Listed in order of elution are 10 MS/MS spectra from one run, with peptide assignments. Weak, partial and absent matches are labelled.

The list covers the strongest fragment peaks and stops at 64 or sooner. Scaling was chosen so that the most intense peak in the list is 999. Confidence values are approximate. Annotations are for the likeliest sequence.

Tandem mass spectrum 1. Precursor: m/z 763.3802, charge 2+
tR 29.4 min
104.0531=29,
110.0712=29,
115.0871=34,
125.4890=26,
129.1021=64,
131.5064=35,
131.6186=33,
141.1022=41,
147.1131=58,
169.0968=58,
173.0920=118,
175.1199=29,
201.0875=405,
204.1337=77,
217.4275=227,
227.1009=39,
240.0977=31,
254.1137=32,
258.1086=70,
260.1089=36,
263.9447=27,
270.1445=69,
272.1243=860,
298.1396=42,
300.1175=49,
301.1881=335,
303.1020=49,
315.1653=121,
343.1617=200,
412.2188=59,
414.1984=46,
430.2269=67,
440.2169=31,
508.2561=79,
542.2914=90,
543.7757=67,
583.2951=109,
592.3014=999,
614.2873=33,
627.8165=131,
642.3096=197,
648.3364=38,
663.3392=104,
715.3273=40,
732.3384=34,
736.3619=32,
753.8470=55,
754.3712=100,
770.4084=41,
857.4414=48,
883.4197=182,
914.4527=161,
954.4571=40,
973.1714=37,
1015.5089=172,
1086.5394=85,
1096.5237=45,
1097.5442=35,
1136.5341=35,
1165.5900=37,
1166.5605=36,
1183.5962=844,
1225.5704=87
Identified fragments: 147.1131 y1 +K | 204.1337 y2 +G | 301.1881 y3 +P | 430.2269 y4 +E | 642.3096 y6 +PD | 770.4084 y7 +K | 857.4414 y8 +S | 914.4527 y9 +G | 1015.5089 y10 +T | 508.2561 y10++ | 1086.5394 y11 +A | 543.7757 y11++ | 1183.5962 y12 +P | 592.3014 y12++ | 627.8165 y13++ +A | 663.3392 y14++ +A | 201.0875 b2 +AE | 272.1243 b3 +A | 343.1617 b4 +A | 440.2169 b5 +P | 1096.5237 b12 | 1225.5704 b13 +E | 129.1021 y1-H2O | 412.2188 y4-H2O | 1165.5900 y12-H2O | 1166.5605 y12-NH3 | 583.2951 y12-H2O++ | 254.1137 b3-H2O | 173.0920 a2 | 315.1653 a4 | 754.3712 prec-H2O++ | 141.1022 int. AP-CO | 169.0968 int. AP | 227.1009 int. EP | 270.1445 int. PAT | 414.1984 int. PATGS | 542.2914 int. PATGSK
Possible peptides:
1) AEAAPATGSKPDEPGK [0.99]
Mods: none
Chemical formula: C64H104N18O25
Precursor error: +2.5 ppm
Protein: Neuromodulin (GAP43, P17677)
Residues: 88-103
Cleavage: one end was not made by the enzyme

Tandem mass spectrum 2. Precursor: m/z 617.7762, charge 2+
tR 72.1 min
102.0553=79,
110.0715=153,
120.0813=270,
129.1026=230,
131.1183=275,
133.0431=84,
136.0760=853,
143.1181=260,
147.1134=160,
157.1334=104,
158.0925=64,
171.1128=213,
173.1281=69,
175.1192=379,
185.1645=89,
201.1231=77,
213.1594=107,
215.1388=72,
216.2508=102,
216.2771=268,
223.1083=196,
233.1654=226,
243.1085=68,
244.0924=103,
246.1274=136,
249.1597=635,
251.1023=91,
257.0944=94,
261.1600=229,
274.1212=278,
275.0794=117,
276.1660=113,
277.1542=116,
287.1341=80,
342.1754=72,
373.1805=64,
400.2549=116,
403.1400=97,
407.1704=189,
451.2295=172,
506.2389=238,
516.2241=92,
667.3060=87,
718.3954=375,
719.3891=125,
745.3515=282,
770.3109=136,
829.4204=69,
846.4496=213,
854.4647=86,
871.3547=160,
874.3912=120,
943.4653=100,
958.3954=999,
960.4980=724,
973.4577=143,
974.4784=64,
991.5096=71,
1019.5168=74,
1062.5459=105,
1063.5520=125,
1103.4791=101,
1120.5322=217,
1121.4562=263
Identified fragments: 175.1192 y1 +R | 451.2295 y3 +FE | 667.3060 y5 +TD | 770.3109 y6 +C | 871.3547 y7 +T | 958.3954 y8 +S | 1121.4562 y9 +Y | 277.1542 b2 +IY | 158.0925 y1-NH3 | 287.1341 y2-NH3 | 249.1597 a2 | 102.0553 Imm-E | 120.0813 Imm-F | 136.0760 Imm-Y
Possible peptides:
1) IYSTCTDFER [0.99]
Mods: none
Chemical formula: C53H79N13O19S
Precursor error: +3.4 ppm
Protein: Auxilin (DNAJC6, O75061)
Residues: 264-273

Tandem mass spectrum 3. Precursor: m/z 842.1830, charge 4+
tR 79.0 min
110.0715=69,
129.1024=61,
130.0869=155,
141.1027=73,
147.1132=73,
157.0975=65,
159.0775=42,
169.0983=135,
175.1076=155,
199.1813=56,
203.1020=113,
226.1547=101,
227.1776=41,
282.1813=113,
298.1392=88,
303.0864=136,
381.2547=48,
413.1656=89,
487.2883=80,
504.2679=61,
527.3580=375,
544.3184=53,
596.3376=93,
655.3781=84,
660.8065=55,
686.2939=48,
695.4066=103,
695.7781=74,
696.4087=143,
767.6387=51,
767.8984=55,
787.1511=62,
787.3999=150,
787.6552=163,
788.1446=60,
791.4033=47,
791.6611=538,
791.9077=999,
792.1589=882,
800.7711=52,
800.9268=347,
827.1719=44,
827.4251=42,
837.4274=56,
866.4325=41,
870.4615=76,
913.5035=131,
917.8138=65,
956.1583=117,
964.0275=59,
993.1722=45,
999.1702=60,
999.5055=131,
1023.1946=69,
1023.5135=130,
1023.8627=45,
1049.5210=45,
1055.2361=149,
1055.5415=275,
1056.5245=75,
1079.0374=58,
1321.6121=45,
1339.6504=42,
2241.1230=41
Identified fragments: 147.1132 y1 +K | 487.2883 y5 | 655.3781 y7 +PA | 870.4615 y9 +SQ | 504.2679 y10++ +H | 800.9268 y16++ | 913.5035 y18++ +PK | 964.0275 y19++ +T | 203.1020 b2 +TT | 1023.5135 b20++ | 129.1024 y1-H2O | 130.0869 y1-NH3 | 1079.0374 b21-NH3++ | 175.1076 a2 | 837.4274 prec-H2O++++ | 298.1392 int. PAE | 413.1656 int. PAEN[Deamidated] | 110.0715 Imm-H
Possible peptides:
1) TTPAEN[Deamidated]GVNHTTTLTPKPPSQALHSQPAPGSVK via the M+1 peak [0.75]
2) TTPAENGVN[Deamidated]HTTTLTPKPPSQALHSQPAPGSVK via the M+1 peak [0.15]
Protein: 1-phosphatidylinositol 4,5-bisphosphate phosphodiesterase beta-1 (PLCB1, Q9NQ66)
Residues: 857-889

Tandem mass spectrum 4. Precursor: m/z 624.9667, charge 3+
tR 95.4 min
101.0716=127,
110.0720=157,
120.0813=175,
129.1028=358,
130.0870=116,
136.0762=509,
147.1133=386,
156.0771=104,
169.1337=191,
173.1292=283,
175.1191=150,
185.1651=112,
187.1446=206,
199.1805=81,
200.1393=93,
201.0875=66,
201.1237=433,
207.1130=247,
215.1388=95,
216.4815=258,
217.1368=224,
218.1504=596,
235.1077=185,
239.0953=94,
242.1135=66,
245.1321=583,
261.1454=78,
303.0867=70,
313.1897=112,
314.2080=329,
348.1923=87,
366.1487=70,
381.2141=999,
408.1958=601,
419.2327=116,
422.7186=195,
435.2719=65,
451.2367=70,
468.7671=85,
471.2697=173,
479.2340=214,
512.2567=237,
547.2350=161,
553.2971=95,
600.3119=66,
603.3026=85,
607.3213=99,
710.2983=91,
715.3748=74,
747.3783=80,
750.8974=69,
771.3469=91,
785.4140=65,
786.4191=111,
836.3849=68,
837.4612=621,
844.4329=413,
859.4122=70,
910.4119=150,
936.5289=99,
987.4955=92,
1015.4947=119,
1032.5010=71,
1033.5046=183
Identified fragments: 147.1133 y1 +K | 836.3849 y13++ | 201.1237 b2 +IS | 314.2080 b3 +L | 129.1028 y1-H2O | 130.0870 y1-NH3 | 173.1292 a2 | 101.0716 Imm-Q | 110.0720 Imm-H | 120.0813 Imm-F | 136.0762 Imm-Y
Possible peptides:
1) ISLQDYEGFHYDKEK via the M+1 peak [0.30]

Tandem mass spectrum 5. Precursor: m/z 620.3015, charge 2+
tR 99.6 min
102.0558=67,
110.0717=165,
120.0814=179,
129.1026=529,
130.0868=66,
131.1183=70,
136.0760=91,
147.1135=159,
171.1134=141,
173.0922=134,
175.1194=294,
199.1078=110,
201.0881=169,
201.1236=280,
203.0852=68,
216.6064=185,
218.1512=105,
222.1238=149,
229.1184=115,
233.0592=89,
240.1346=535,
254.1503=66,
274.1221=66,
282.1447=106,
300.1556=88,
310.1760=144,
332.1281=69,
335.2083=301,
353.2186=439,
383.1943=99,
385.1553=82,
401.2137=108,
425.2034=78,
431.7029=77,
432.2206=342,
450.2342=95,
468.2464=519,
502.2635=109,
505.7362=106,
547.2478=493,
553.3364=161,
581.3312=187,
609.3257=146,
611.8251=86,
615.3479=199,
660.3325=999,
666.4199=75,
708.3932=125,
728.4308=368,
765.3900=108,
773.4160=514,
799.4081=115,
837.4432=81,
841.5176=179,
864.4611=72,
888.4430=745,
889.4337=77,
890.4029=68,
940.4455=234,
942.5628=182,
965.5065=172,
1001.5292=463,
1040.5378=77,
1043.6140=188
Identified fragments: 147.1135 y1 +K | 310.1760 y2 +Y | 425.2034 y3 +D | 609.3257 y5 +AL | 708.3932 y6 +V | 837.4432 y7 +E | 940.4455 y8 +C | 201.0881 b2 +EA | 300.1556 b3 +V | 129.1026 y1-H2O | 130.0868 y1-NH3 | 282.1447 b3-H2O | 385.1553 b4-H2O | 102.0558 a1 | 173.0922 a2 | 136.0760 Imm-Y
Possible peptides:
1) EAVCEVALDYK [0.90]
Mods: none
Chemical formula: C54H86N12O19S
Precursor error: +2.5 ppm
Protein: Spectrin beta chain, non-erythrocytic 1 (SPTBN1, Q01082)
Residues: 2259-2269

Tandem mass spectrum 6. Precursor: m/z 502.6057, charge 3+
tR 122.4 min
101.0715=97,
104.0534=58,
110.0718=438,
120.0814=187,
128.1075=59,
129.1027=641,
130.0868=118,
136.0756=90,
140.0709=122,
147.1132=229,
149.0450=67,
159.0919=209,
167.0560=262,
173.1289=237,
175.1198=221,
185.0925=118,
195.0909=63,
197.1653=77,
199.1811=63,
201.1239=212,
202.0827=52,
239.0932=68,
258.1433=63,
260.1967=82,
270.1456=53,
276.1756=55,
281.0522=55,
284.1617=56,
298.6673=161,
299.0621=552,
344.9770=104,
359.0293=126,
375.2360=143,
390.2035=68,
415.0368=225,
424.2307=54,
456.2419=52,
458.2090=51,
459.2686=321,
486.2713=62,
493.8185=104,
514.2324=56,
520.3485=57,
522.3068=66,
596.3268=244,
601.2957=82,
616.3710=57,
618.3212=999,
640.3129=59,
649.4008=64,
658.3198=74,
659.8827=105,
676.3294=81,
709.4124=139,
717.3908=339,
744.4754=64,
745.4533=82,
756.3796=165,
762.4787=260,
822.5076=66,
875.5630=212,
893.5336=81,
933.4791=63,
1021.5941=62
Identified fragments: 175.1198 y1 +R | 375.2360 y3 +SL | 618.3212 y5 +DQ | 717.3908 y6 +V | 933.4791 y8 +CL | 201.1239 b2 +VT | 676.3294 b7 | 486.2713 y4-NH3 | 601.2957 y5-NH3 | 270.1456 b3-H2O | 658.3198 b7-H2O | 173.1289 a2 | 101.0715 Imm-Q
Possible peptides:
1) VTSLTACLVDQSLR [0.99]
Mods: none
Chemical formula: C63H112N18O22S
Precursor error: +2.2 ppm
Protein: Thy-1 membrane glycoprotein (THY1, P04216)
Residues: 22-35

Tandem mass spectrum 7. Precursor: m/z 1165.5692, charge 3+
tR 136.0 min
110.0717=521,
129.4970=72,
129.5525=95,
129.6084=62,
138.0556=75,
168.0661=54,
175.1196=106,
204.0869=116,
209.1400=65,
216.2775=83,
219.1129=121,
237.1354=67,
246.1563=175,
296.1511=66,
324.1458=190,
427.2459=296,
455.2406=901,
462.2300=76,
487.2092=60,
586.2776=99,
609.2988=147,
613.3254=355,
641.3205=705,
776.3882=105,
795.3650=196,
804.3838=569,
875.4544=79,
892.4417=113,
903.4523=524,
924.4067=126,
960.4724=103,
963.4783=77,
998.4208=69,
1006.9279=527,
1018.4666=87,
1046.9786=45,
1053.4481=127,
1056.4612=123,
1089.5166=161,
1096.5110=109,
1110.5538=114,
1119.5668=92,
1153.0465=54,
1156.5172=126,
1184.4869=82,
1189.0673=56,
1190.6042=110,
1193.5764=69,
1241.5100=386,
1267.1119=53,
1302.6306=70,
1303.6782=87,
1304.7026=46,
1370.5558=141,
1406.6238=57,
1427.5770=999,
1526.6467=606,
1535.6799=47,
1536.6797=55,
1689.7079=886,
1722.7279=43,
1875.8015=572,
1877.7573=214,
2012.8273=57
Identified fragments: 892.4417 y8 | 963.4783 y9 +A | 1119.5668 y11 +GV | 1190.6042 y12 +A | 1303.6782 y13 +I | 1110.5538 b10 | 1018.4666 b19++ | 1046.9786 b20++ +G | 1096.5110 b21++ +V | 1153.0465 b22++ +I | 462.2300 y4-H2O | 110.0717 Imm-H
Possible peptides:
1) LESLSAESHRPPGNC[Carbamidomethyl]GEVN[Deamidated]GVIAGVAPSVEAFDK [0.70]
2) LESLSAESHRPPGN[Deamidated]C[Carbamidomethyl]GEVNGVIAGVAPSVEAFDK [0.10]

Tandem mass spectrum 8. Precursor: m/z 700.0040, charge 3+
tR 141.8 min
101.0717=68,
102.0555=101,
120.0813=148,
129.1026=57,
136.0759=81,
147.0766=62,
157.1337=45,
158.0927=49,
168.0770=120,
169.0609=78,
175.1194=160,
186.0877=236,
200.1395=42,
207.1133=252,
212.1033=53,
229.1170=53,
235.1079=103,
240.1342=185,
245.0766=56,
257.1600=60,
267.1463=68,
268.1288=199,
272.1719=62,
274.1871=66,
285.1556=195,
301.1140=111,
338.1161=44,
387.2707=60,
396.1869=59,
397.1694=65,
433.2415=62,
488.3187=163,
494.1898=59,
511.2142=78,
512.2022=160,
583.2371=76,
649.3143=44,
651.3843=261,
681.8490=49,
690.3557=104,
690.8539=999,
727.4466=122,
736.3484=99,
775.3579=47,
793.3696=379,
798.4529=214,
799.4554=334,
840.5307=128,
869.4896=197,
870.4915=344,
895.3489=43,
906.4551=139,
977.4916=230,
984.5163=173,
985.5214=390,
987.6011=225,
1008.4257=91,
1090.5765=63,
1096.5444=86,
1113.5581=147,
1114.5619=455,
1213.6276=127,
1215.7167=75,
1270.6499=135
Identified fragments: 433.2415 y4 | 649.3143 y6 +SE | 736.3484 y7 +S | 793.3696 y8 +G | 906.4551 y9 +I | 977.4916 y10 +A | 1090.5765 y11 +I | 235.1079 b2 +SF | 338.1161 b3 +C | 895.3489 b9 | 1008.4257 b10 +L | 129.1026 y1-H2O | 257.1600 y2-H2O | 775.3579 y8-H2O | 207.1133 a2 | 101.0717 Imm-Q | 102.0555 Imm-E | 120.0813 Imm-F
Possible peptides:
1) SFCSMAGPNLIAIGSSESAQK [0.99]
Mods: none
Chemical formula: C88H144N24O31S2
Precursor error: +1.5 ppm
Protein: N(G),N(G)-dimethylarginine dimethylaminohydrolase 1 (DDAH1, O94760)
Residues: 176-196

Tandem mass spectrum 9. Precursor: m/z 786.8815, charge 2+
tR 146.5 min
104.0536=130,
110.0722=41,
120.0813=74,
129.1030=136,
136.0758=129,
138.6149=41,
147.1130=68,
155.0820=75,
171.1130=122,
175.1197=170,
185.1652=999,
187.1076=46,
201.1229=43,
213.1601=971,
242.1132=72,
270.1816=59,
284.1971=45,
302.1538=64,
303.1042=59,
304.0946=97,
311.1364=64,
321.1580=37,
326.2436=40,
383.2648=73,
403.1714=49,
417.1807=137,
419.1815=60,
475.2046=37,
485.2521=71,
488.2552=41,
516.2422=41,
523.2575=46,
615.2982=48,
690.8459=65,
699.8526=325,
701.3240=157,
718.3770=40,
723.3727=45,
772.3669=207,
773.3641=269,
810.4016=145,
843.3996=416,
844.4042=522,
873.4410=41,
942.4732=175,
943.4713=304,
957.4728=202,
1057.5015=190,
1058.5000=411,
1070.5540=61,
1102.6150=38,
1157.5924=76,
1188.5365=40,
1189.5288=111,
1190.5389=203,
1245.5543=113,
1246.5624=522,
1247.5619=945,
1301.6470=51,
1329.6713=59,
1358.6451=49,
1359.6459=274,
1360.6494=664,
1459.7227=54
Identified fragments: 147.1130 y1 +K | 523.2575 y5 | 723.3727 y7 +SL | 810.4016 y8 +S | 957.4728 y9 +F | 1070.5540 y10 +L | 1157.5924 y11 +S | 1301.6470 y13 +GS | 699.8526 y14++ +P | 129.1030 y1-H2O | 690.8459 y14-H2O++ | 311.1364 b4-H2O | 104.0536 Imm-M | 120.0813 Imm-F
Possible peptides:
1) SSPGSSLFSSLSSAMK [0.90]
Mods: none
Chemical formula: C66H109N17O25S
Precursor error: -1.1 ppm
Protein: Synapsin-3 (SYN3, O14994)
Residues: 53-68
Cleavage: one end was not made by the enzyme

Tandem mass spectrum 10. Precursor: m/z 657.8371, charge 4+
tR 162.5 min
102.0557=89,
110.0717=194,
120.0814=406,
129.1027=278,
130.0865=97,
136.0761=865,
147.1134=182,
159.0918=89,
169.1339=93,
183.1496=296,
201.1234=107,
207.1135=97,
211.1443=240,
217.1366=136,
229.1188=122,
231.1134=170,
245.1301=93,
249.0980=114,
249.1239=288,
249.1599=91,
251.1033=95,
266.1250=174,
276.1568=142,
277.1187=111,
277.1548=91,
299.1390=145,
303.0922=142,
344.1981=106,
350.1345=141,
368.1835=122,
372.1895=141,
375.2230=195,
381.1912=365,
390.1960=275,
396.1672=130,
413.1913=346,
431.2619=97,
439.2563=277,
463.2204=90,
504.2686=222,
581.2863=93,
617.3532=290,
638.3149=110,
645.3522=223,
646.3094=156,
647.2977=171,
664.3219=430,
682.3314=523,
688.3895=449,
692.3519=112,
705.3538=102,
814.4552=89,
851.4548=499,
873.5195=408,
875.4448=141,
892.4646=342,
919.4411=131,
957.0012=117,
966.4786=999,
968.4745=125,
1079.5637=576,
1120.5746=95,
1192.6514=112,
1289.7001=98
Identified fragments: 147.1134 y1 +K | 431.2619 y4 +LGN | 873.5195 y8 | 692.3519 y18+++ | 277.1187 b2 +EF | 129.1027 y1-H2O | 130.0865 y1-NH3 | 372.1895 b3-H2O | 102.0557 a1 | 249.1239 a2 | 344.1981 int. PFV | 350.1345 int. YAD | 110.0717 Imm-H | 120.0814 Imm-F | 136.0761 Imm-Y
Possible peptides:
1) EFIYYADVKDPEHFPFVVLGNK via the M+1 peak [0.90]
Mods: none
Chemical formula: C127H179N27O34
Protein: Ras-related protein Rab-9B (RAB9B, Q9NP90)
Residues: 104-125

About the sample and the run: The sample was prepared from Homo sapiens. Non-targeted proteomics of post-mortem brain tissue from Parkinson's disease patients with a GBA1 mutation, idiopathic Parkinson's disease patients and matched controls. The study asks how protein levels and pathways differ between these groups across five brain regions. Conditions of this sample: material: brain tissue; clinical group: idiopathic Parkinson's disease. The protease used was trypsin. The mass spectrometer used was Q Exactive HF, with HCD as the fragmentation method.